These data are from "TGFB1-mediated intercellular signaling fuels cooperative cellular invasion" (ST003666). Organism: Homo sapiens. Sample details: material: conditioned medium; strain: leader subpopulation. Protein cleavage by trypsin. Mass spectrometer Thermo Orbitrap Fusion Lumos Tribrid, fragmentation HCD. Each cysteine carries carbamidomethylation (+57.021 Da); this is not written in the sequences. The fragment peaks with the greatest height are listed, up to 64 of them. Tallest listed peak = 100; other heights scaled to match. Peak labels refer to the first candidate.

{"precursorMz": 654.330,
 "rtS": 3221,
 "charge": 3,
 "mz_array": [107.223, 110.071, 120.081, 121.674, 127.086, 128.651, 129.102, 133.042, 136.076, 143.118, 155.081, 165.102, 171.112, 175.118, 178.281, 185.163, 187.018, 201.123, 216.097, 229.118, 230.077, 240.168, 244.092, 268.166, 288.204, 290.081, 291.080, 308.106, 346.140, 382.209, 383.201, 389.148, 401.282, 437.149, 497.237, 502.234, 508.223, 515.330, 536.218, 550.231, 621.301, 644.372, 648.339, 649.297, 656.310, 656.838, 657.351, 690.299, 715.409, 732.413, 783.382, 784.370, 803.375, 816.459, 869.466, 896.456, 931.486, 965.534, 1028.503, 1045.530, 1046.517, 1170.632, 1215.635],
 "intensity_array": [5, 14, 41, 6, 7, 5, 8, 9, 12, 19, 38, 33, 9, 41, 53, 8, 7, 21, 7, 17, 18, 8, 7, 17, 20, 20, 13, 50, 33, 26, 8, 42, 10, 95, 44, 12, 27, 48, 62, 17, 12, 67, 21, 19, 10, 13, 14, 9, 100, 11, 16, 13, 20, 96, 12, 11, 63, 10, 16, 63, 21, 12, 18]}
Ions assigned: 175.118 -> y1, 288.204 -> y2, 401.282 -> y3, 515.330 -> y4, 644.372 -> y5, 715.409 -> y6, 816.459 -> y7, 931.486 -> y8, 1045.530 -> y9, 1215.635 -> y11, 308.106 -> b2, 437.149 -> b3, 536.218 -> b4, 649.297 -> b5, 803.375 -> b7, 1028.503 -> y9-NH3, 508.223 -> a4, 127.086 -> PG-CO internal, 143.118 -> GL-CO internal, 155.081 -> PG internal, 171.112 -> GL internal, 201.123 -> EV-CO internal, 216.097 -> EN-CO internal, 229.118 -> EV internal, 230.077 -> ND internal, 244.092 -> EN internal, 268.166 -> IPG internal, 290.081 -> CE internal, 382.209 -> PGLN internal, 389.148 -> CEV internal, 497.237 -> PGLND internal, 502.234 -> CEVI internal, 120.081 -> imm F, 133.042 -> imm C(cam)
Peptide: FCEVIPGLNDTAENLLR
Assignment confidence: high
Modified residues: only the fixed ones; Calculated monoisotopic mass: 1959.9724 Da; Explained intensity: 74%; Organism: Homo sapiens; Neutral mass: 1959.968 Da